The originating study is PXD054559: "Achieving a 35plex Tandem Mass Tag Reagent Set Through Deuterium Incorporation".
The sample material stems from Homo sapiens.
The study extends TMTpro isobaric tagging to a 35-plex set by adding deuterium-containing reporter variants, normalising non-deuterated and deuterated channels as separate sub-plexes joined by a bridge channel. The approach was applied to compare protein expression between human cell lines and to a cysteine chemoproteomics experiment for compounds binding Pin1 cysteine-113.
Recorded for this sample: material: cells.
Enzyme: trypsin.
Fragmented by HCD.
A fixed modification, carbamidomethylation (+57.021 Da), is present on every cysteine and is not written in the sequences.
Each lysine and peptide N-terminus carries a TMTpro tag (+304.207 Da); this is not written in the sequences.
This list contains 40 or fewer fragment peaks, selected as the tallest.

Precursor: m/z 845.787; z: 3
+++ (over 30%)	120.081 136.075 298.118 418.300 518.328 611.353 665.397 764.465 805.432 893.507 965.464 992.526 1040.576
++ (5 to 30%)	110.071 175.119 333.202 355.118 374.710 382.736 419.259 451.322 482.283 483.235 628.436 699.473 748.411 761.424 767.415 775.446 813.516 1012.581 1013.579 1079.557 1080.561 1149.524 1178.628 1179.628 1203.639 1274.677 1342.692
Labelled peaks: y1 (175.119); y4 (482.283); y7 (767.415); y9 (992.526); y10 (1079.557); y11 (1178.628); b1 (418.300); b3 (628.436); b4 (699.473); b5 (813.516); b7-H2O (1013.579); imm(H) (110.071); imm(Y) (136.075); y10 isotope (1080.561); y11 isotope (1179.628)
Rank 1: LPLANMSYYVSPQAVDAVHR
Match probability: 99%
Could also be: none
Modified residues: only the fixed ones; Molecular formula: C108[13C]7H180N28[15N]2O32S; Share of listed intensity explained: 37%; Source protein: Intraflagellar transport protein 140 homolog (IFT140, Q96RY7); Residues: 1406-1425; Taxon: Homo sapiens; Residues the ladder does not order: P2-L3, M6-Y9, P12-Q13, A14-D16, A17-H19